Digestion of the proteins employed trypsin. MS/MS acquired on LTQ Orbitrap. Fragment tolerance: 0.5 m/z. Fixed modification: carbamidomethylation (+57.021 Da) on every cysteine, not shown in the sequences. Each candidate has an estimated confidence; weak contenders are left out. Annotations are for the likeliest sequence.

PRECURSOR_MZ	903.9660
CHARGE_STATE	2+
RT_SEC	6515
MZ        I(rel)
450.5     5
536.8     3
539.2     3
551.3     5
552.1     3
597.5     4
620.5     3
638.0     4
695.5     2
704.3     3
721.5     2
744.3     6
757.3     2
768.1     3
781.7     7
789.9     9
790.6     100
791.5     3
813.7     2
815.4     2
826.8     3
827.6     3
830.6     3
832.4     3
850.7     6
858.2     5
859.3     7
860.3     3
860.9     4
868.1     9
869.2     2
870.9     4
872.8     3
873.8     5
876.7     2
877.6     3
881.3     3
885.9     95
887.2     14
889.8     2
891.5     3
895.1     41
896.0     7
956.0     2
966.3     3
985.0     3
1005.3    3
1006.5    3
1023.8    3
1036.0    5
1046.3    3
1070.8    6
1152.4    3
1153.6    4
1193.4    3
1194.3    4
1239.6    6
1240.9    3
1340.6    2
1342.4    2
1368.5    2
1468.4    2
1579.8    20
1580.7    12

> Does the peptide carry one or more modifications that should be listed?
Yes, it has a heavy SILAC label on K15.

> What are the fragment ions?
450.5 [y4]; 597.5 [y5]; 744.3 [y6]; 1239.6 [y10]; 1579.8 [y13]; 790.6 [y13++]; 551.3 [b5-NH3]; 1340.6 [b11-NH3]; 895.1 [precursor-H2O++]; 1580.7 [y13 M+1]

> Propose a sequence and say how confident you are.
QVPNESFFNFFSPLK(+6) (prob. 0.99)

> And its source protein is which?
Nucleosome assembly protein 1-like 4 (Nap1l4, Q78ZA7), residues 283 to 297.

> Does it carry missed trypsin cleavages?
Missed sites: 0.

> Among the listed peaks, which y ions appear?
y4, y5, y6, y10 and y13.